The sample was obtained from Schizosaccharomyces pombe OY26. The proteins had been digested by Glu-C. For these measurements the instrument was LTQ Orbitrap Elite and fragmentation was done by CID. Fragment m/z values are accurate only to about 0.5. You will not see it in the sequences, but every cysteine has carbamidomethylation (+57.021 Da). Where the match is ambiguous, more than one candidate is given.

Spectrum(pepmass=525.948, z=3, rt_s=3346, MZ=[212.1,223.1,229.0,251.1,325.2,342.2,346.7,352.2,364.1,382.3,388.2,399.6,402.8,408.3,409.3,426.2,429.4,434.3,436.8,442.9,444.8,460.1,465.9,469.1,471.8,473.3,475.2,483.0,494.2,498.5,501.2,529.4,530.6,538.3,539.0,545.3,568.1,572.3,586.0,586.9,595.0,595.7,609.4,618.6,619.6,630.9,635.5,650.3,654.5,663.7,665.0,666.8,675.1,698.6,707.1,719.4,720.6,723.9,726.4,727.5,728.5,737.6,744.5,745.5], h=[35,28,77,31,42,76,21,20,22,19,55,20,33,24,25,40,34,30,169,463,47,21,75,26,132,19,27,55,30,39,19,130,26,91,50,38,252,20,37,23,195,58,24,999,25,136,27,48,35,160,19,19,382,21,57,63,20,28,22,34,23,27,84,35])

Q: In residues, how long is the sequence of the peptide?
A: 13 residues.

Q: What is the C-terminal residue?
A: Glutamate, i.e. E.

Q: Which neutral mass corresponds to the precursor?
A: The value is 1574.822 Da, the product of (m/z − 1.00728) and 3.

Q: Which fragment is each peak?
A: y4 (529.4); y6 (744.5); y9^2 (538.3); y10^2 (595.0); y11^2 (663.7); y11^3 (442.9); y12^3 (471.8); b3 (388.2); b6 (719.4); y11-H2O^3 (436.8); y4 isotope (530.6); y6 isotope (745.5)

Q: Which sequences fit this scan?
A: {"YSHLAFINTPRKE": "99%"}

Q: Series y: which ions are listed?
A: y4, y6, y9, y10, y11 and y12.

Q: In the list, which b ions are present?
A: b3 and b6.

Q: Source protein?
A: Peroxiredoxin tpx1 (tpx1, O74887), residues 78 to 90.